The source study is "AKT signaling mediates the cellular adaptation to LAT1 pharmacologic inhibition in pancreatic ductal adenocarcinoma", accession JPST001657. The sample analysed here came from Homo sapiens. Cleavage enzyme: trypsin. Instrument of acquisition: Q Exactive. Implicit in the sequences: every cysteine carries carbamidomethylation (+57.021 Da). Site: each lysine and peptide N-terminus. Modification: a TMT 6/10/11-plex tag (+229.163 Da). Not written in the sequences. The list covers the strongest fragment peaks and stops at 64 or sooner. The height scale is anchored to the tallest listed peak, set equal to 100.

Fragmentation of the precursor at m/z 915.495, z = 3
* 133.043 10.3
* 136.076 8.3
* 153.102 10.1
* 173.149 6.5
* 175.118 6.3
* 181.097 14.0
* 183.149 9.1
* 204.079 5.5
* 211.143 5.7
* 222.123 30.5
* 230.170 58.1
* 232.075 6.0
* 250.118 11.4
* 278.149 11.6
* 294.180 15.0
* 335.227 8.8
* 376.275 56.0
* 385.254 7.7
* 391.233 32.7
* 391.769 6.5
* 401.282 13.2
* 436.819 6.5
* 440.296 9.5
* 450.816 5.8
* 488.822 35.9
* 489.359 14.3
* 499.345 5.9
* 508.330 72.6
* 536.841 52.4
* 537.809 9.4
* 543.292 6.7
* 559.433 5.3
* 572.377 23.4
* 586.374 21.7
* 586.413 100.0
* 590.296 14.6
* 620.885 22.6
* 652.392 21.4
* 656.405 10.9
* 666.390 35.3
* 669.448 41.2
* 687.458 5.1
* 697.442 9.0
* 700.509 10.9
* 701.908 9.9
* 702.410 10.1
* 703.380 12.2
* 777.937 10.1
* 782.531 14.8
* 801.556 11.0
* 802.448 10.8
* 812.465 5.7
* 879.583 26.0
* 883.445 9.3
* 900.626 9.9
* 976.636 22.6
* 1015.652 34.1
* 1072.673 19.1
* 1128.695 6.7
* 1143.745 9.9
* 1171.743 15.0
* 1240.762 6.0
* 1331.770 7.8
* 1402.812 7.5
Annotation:
  376.275 y(1)
  489.359 y(2)
  586.413 y(3)
  687.458 y(4)
  700.509 b(2)
  801.556 b(3)
  401.282 b(3)++
  900.626 b(4)
  450.816 b(4)++
  1015.652 b(5)
  508.330 b(5)++
  1072.673 b(6)
  536.841 b(6)++
  1171.743 b(7)
  586.374 b(7)++
  1331.770 b(8)
  666.390 b(8)++
  1402.812 b(9)
  701.908 b(9)++
  669.448 y(4)-H2O
  335.227 y(4)-H2O++
  782.531 y(5)-H2O
  391.769 y(5)-H2O++
  879.583 y(6)-H2O
  440.296 y(6)-H2O++
  976.636 y(7)-H2O
  488.822 y(7)-H2O++
  559.433 a(1)
  1143.745 a(7)
  183.149 int PL-CO
  204.079 int CA-CO
  211.143 int PL
  232.075 int CA
  133.043 imm C(cam)
  230.170 whole tag
  702.410 b(9)++ isotope
Top candidate: KLTVN[Deamidated]GVCAS[Phospho]T[Phospho]PPLTPIK [favoured, 80%]
Precursor neutral mass: 2743.463 Da